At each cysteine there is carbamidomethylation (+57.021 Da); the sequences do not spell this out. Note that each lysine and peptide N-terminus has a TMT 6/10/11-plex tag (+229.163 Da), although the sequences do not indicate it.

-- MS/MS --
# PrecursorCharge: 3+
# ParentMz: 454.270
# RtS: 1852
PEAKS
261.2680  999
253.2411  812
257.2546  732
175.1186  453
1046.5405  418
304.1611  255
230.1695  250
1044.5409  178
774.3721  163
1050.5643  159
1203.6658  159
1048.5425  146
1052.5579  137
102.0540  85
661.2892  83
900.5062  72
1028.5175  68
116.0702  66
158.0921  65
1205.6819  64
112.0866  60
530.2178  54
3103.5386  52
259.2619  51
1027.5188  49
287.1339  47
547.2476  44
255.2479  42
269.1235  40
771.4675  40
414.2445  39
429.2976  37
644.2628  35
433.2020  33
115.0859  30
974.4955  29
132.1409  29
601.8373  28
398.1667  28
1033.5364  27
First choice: KLNNEER, secure
PTMs: only the fixed ones
Chemical formula: C52[13C]8H103N15[15N]2O18
Explained intensity: 26%
Species: Mytilus galloprovincialis
Measured neutral mass: 1359.788 Da
Annotation:
102.0540  imm E
112.0866  imm R-17
158.0921  y1-17
175.1186  y1
230.1695  whole tag
287.1339  y2-17
304.1611  y2
433.2020  y3
530.2178  y4-17
547.2476  y4
644.2628  y5-17
661.2892  y5
774.3721  y6

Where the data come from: The sample was obtained from Mytilus galloprovincialis. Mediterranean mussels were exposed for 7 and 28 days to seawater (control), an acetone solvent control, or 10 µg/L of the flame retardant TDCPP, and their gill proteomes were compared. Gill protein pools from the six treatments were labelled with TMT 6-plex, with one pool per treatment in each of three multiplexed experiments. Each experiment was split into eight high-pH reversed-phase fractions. Sample details: run type: fraction series; material: gills; mixed conditions: control, solvent control (acetone) and TDCPP 10 µg/L at 7 and 28 days; extract: high pH reversed-phase peptide fraction; fraction: fraction 4. The proteins had been digested by trypsin. The data come from LTQ Orbitrap Elite.